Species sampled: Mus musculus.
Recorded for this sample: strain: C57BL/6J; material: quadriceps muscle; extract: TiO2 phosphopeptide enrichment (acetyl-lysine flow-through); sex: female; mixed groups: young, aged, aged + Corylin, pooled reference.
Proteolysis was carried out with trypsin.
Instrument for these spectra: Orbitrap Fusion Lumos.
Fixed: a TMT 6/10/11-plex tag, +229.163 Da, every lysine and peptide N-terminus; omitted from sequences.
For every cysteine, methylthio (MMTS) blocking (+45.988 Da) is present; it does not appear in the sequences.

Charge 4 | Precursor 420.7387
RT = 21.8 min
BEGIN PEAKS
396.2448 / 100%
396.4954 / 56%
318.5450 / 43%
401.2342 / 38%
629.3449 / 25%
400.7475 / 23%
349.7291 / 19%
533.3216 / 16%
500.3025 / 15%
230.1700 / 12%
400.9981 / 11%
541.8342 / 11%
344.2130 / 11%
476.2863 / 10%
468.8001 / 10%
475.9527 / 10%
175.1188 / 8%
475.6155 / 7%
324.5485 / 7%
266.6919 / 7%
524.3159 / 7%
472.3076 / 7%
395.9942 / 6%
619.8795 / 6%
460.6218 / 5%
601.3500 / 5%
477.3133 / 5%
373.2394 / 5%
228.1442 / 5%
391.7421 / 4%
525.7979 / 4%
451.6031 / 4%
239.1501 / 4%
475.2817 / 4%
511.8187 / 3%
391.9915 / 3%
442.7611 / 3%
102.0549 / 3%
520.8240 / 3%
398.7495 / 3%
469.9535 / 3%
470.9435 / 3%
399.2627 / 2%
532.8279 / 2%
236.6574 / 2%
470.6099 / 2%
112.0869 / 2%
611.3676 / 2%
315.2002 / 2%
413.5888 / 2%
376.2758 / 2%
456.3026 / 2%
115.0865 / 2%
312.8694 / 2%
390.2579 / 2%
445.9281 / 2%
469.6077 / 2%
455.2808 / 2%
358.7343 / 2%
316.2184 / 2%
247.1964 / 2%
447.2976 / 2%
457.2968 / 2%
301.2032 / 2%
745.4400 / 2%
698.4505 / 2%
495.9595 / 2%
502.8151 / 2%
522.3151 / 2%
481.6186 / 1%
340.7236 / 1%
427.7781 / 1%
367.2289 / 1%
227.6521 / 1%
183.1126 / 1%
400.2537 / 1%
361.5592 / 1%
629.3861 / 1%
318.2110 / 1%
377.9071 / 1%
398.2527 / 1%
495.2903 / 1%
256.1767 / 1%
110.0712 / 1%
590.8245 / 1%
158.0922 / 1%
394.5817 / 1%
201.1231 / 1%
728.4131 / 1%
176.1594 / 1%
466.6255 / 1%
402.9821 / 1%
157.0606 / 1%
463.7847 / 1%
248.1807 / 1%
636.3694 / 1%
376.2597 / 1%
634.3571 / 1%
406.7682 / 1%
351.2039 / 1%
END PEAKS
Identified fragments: 102.05 [imm. E], 112.09 [imm. R-NH3], 158.09 [y1-NH3], 175.12 [y1], 230.17 [intact tag], 256.18 [int VR], 266.69 [y2++], 301.20 [y3-H3PO4++], 316.22 [a1], 344.21 [b1], 349.73 [y4-H3PO4++], 351.20 [y6+++], 373.24 [a2], 396.24 [parent-H3PO4++++], 396.50 [parent-H3PO4++++ iso1], 401.23 [b2], 427.78 [y5-H3PO4++], 442.76 [b6++], 472.31 [a3], 477.31 [y6-H3PO4++], 500.30 [b3], 525.80 [b8-H3PO4++], 541.83 [y7-H3PO4++], 590.82 [y7++], 601.35 [a4], 619.88 [y9-H3PO4++], 629.34 [b4], 698.45 [y4-H3PO4], 728.41 [b5]
Proposed peptides:
1. NGVEVRPS(+79.97)KR [near certain]
Elemental formula: C63[13C]8H125N20[15N]2O22P
Calculated monoisotopic mass: 1678.9285 Da
Mass error: -1.7 ppm
Bond coverage: 8 of 9
Neutral mass: 1678.926 Da